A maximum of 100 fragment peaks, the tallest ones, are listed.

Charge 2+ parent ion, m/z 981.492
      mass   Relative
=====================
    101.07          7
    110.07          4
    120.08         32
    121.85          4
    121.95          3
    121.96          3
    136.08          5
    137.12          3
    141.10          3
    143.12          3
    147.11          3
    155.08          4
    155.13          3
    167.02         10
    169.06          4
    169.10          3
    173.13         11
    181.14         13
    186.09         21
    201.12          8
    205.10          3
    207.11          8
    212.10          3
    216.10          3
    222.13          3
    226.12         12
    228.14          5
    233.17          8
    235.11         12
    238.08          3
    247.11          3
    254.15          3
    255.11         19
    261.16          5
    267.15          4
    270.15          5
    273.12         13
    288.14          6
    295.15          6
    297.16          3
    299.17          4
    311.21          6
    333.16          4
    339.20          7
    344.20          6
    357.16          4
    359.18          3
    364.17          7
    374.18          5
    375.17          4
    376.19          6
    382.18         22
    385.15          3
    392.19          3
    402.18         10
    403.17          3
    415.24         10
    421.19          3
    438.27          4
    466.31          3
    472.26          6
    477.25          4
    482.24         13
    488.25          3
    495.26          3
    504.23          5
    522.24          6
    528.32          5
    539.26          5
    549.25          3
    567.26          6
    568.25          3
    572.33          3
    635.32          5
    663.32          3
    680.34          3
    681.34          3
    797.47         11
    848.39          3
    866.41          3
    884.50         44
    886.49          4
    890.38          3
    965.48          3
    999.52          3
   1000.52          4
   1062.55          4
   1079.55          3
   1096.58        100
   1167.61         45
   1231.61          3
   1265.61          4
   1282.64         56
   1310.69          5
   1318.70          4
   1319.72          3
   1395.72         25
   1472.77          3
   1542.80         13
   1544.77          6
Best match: GQSFFIDAPDSPATLAYR[Label:13C(6)]
Posterior probability: 99%
Other contenders: -
Theoretical neutral mass: 1960.9626 Da; Intensity explained: 69%; Bond coverage: 14 of 17; Species: Homo sapiens; Precursor neutral mass: 1960.969 Da; Order not fixed by the main ion series: G1-Q2, P12-T14
Fragment matches: y1+ at 181.14, y2+ at 344.20, y3+ at 415.24, y4+ at 528.32, y7+ at 797.47, y8+ at 884.50, y9+ at 999.52, y10+ at 1096.58, y11+ at 1167.61, y12+ at 1282.64, y13+ at 1395.72, y14+ at 1542.80, b2+ at 186.09, b3+ at 273.12, b5+ at 567.26, b6+ at 680.34, b8+ at 866.41, y10-NH3+ at 1079.55, y12-NH3+ at 1265.61, b2-NH3+ at 169.06, b3-H2O+ at 255.11, b4-H2O+ at 402.18, b5-H2O+ at 549.25, b6-NH3+ at 663.32, b8-H2O+ at 848.39, a5+ at 539.26, int AP-CO at 141.10, int AP at 169.10, int SF-CO at 207.11, int QS at 216.10, int FI-CO at 233.17, int SF at 235.11, int FI at 261.16, int FF-CO at 267.15, int FF at 295.15, int SFF-H2O at 364.17, int FID at 376.19, int SFF at 382.18, int SFFI at 495.26, imm(Q) at 101.07, imm(F) at 120.08, imm(Y) at 136.08

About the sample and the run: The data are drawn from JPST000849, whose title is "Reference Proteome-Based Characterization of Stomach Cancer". Organism: Homo sapiens. Sample conditions: strain: SNU-16; material: cells; health: stomach cancer; fraction: fraction 6. The proteins had been digested by trypsin. The peptide ions were fragmented by HCD; the mass spectrometer was Q Exactive.